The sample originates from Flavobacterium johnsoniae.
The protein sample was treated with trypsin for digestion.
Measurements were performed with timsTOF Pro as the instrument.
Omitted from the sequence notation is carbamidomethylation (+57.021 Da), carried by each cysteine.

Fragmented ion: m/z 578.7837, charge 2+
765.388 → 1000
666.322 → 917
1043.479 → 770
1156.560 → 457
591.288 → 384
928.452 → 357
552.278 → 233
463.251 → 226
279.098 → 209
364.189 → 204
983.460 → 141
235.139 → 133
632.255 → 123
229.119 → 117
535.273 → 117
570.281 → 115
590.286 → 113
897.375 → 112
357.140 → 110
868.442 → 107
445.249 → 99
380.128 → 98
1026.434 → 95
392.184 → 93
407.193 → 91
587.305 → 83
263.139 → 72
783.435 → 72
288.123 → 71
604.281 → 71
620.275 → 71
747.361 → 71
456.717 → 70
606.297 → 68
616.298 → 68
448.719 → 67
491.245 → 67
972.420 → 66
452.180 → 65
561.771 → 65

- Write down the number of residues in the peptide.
  The peptide is 9 residues long.

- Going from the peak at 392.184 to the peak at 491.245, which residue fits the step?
  Delta = 99.061; match: valine (V) (residue mass 99.068).

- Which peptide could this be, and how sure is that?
    LN[+0.9840]YVNQNYK (very high, 99%)

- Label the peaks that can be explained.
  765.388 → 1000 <y6>
666.322 → 917 <y5>
1043.479 → 770 <y8>
1156.560 → 457 <precursor>
591.288 → 384 <unassigned>
928.452 → 357 <y7>
552.278 → 233 <y4>
463.251 → 226 <a4>
279.098 → 209 <int N[+0.9840]Y>
364.189 → 204 <a3>
983.460 → 141 <unassigned>
235.139 → 133 <unassigned>
632.255 → 123 <unassigned>
229.119 → 117 <b2>
535.273 → 117 <unassigned>
570.281 → 115 <unassigned>
590.286 → 113 <unassigned>
897.375 → 112 <unassigned>
357.140 → 110 <unassigned>
868.442 → 107 <unassigned>
445.249 → 99 <unassigned>
380.128 → 98 <unassigned>
1026.434 → 95 <unassigned>
392.184 → 93 <b3>
407.193 → 91 <y3-NH3>
587.305 → 83 <unassigned>
263.139 → 72 <int YV>
783.435 → 72 <unassigned>
288.123 → 71 <unassigned>
604.281 → 71 <unassigned>
620.275 → 71 <unassigned>
747.361 → 71 <unassigned>
456.717 → 70 <unassigned>
606.297 → 68 <unassigned>
616.298 → 68 <unassigned>
448.719 → 67 <unassigned>
491.245 → 67 <b4>
972.420 → 66 <unassigned>
452.180 → 65 <unassigned>
561.771 → 65 <unassigned>